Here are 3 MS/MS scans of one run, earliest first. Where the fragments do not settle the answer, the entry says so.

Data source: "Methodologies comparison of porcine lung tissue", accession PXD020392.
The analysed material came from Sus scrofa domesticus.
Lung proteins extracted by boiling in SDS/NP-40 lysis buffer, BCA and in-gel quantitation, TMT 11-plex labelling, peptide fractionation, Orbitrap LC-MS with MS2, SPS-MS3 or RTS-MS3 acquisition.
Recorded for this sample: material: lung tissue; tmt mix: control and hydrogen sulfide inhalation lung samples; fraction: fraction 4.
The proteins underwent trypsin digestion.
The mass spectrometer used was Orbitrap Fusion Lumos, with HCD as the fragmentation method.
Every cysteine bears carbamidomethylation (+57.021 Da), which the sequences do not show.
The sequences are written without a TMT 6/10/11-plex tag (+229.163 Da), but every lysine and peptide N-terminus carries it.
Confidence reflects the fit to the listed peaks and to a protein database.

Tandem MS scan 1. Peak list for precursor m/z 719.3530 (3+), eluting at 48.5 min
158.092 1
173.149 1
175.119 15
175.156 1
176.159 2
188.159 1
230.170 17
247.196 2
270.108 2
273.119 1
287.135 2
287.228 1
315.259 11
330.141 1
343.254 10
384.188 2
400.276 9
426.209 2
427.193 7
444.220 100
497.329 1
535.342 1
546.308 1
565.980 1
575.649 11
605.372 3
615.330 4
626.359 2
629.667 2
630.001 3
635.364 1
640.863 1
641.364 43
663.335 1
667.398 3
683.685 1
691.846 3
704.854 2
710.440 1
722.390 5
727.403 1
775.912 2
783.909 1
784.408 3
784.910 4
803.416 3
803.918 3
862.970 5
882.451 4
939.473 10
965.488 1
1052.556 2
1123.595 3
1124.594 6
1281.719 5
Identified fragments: no ion series assigned
Suggested sequence: no reliable match

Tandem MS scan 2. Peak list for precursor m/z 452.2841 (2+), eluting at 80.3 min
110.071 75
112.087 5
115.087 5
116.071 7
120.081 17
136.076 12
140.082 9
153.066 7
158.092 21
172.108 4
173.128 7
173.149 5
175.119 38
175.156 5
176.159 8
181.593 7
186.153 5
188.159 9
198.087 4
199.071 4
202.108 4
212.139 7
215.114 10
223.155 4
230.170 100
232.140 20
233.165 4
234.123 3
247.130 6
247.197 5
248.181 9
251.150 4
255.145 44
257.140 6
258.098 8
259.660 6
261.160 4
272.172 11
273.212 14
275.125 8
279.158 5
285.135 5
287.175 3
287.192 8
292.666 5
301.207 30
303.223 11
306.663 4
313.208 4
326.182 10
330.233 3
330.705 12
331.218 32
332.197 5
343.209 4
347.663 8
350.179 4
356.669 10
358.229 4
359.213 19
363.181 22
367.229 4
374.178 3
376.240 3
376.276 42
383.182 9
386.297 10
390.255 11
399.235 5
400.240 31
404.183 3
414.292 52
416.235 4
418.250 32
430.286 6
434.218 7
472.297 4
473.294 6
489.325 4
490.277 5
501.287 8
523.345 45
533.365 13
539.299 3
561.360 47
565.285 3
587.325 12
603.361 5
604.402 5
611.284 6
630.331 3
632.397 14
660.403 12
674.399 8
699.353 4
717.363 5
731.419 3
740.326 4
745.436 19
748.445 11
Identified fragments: no ion series assigned
Suggested sequence: none found

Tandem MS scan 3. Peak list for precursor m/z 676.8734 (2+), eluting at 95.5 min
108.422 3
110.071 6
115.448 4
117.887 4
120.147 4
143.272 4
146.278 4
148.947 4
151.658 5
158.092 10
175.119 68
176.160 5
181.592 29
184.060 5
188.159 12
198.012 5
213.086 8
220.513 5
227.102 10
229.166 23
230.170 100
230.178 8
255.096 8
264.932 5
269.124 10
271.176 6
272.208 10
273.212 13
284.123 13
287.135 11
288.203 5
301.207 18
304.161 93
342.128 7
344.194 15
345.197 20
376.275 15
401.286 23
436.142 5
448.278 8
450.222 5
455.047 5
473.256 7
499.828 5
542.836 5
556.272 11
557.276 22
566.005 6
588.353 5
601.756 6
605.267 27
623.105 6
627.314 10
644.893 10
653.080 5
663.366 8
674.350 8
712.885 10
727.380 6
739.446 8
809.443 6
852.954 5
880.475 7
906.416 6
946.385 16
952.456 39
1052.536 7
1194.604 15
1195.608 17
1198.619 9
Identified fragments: 158.092 = y1-NH3 | 175.119 = y1 | 230.170 = cleaved tag | 271.176 = y2-NH3 | 273.212 = a1 | 288.203 = y2 | 301.207 = b1 | 401.286 = y3 | 448.278 = b2 | 663.366 = b4 | 952.456 = b7 | 1052.536 = y9
Suggested sequence: AFSQSSDLIR
Match confidence: 85%
Alternative assignments: other (confidence 15%)
Likely co-fragmented peptide: DPDAVKPEDWDER/3 at m/z 677.35, with 304.161 = y2 | 557.276 = b3 | 605.267 = y4 | 727.380 = b5 | 946.385 = y7